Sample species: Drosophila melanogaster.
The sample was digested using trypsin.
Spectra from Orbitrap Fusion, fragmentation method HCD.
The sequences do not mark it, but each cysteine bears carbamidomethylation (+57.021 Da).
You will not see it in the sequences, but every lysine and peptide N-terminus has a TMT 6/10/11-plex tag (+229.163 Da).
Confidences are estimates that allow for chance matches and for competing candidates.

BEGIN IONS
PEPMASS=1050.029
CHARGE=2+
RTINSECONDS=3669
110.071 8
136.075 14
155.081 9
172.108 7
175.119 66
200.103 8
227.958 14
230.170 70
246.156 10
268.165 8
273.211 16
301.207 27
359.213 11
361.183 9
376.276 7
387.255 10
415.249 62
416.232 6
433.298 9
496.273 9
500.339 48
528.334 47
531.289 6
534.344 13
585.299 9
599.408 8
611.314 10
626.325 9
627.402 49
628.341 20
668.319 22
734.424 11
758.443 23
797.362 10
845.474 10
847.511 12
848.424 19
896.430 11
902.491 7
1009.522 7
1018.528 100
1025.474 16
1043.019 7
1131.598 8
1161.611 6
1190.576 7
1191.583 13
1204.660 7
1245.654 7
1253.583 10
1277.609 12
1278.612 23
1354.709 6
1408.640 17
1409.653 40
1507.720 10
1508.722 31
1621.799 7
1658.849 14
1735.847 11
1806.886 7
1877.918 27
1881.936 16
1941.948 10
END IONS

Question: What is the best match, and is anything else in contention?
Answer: ANIVMSGGTTM(ox)YPGIADR
Probability: 98%

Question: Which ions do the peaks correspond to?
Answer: 230.170 (whole tag), 175.119 (y_1), 415.249 (b_2), 627.402 (b_4), 500.339 (a_3), 528.334 (b_3), 301.207 (b_1), 758.443 (b_5), 628.341 (y_6), 273.211 (a_1), 136.075 (immonium Y), 1277.609 (y_13-CH4SO), 387.255 (a_2), 611.314 (y_6-NH3), 845.474 (b_6), 1507.720 (y_15-CH4SO), 361.183 (y_3), 599.408 (a_4), 268.165 (internal PGI), 902.491 (b_7), 1190.576 (y_12-CH4SO), 1161.611 (b_10), 531.289 (y_5)

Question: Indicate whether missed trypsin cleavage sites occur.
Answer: It has none.

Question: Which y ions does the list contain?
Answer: y1, y3, y5 and y6.